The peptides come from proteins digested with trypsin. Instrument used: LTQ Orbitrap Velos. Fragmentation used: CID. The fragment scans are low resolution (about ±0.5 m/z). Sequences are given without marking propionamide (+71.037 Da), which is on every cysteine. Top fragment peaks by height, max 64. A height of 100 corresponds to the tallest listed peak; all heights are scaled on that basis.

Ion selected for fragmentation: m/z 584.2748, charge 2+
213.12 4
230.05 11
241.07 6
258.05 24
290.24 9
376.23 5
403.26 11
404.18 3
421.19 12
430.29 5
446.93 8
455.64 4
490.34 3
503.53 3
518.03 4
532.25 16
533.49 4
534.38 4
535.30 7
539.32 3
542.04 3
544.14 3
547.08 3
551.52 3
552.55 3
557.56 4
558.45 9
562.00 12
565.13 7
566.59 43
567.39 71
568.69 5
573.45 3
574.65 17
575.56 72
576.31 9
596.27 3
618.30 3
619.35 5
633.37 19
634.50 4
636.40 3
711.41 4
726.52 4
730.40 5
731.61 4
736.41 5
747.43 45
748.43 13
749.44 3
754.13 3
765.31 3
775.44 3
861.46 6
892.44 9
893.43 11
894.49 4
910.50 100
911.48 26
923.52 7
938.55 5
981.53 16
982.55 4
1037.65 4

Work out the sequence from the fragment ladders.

A precursor at m/z 584.2748 with charge 2+ means a neutral mass of 1166.535 Da.

y series read C-terminus first; origin at water plus a proton (19.018):
y2 290.24: +271.22 = maybe C(+71.04) + P, or D + R; order not shown
y4 532.25: +242.01 = maybe E + L/I, or K/Q + N; order not shown
y5 633.37: +101.12 = T
y6 747.43: +114.06 = N
y7 910.50: +163.07 = Y
y8 981.53: +71.03 = A
Last y ion to MH+: 186.01 = W

Take a proton (1.007) as the start and read the b series from the N-terminus:
b2 258.05: +257.04 = maybe A + W, or E + K/Q, or R + T; order not shown
b3 421.19: +163.14 = Y
b4 535.30: +114.11 = N
b5 636.40: +101.10 = T
b6 765.31: +128.91 = E
Step from the final b ion to the whole peptide (MH+ - H2O): 384.22 = a gap that this step does not resolve

Given the precursor mass, the b ion at 765.31 and the y ion at 290.24 break bonds that are 113.00 apart: L/I

That gives WAYNTEL<gap 271.22>; these steps do not settle the rest. I and L are not distinguished.

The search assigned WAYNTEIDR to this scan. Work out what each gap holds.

271.22: DR, 271.128 by calculation
The whole peptide comes to 1166.536 Da, against 1166.535 measured.

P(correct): 0.99
Interpreted peaks: y(7) at 910.50, p-H2O++ at 575.56, y(6) at 747.43, y(7) iso1 at 911.48, b(2) at 258.05, y(5) at 633.37, y(4) at 532.25, y(8) at 981.53, y(6) iso1 at 748.43, b(3) at 421.19, y(3) or b(3)-H2O at 403.26, a(2) at 230.05, y(7)-NH3 at 893.43, y(2) at 290.24, y(7)-H2O at 892.44, y(7)-H2O++ at 446.93, b(4) at 535.30, b(7)-NH3 at 861.46, y(6)-NH3 at 730.40, b(5)-NH3 at 619.35, y(8) iso1 at 982.55, y(7)-NH3 iso1 at 894.49, y(5) iso1 at 634.50, b(5) at 636.40, b(6) at 765.31, b(5)-H2O at 618.30